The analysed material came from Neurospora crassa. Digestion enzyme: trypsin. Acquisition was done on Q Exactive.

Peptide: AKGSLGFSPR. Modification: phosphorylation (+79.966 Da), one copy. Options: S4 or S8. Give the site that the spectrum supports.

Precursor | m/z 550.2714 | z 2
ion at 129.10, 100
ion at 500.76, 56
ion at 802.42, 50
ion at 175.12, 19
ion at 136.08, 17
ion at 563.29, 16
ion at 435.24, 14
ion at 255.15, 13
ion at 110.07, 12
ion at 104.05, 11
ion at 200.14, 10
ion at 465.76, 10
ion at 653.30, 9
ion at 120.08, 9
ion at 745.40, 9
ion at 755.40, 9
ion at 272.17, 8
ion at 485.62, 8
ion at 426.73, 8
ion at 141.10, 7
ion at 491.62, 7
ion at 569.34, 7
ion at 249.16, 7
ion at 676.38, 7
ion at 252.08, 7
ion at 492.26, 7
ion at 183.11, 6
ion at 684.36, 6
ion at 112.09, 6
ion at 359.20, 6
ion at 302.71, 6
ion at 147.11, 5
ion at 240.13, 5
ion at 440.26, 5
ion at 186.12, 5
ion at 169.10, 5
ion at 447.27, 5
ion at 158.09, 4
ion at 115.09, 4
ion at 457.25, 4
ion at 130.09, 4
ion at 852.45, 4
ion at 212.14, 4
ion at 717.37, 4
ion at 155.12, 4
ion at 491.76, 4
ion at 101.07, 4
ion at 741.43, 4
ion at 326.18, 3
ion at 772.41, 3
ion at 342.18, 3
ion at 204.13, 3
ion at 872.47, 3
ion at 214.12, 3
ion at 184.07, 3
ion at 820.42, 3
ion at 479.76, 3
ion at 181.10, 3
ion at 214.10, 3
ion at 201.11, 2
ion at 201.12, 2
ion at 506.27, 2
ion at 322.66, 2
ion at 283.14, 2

Position of the modification: S4. Written out: AKGS(ph)LGFSPR. Evidence: y3 at 359.20, y5 at 563.29 and y6 at 676.38. Fits S4. Does not fit S8.

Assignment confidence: 90%
Fragment annotation: 175.12 y1; 272.17 y2; 359.20 y3; 506.27 y4; 563.29 y5; 676.38 y6; 200.14 b2; 158.09 y1-NH3; 255.15 y2-NH3; 342.18 y3-NH3; 745.40 y7-H3PO4; 802.42 y8-H3PO4; 465.76 y9-H3PO4^2; 183.11 b2-NH3; 240.13 b3-NH3; 326.18 b4-H3PO4; 112.09 imm. R-NH3; 120.08 imm. F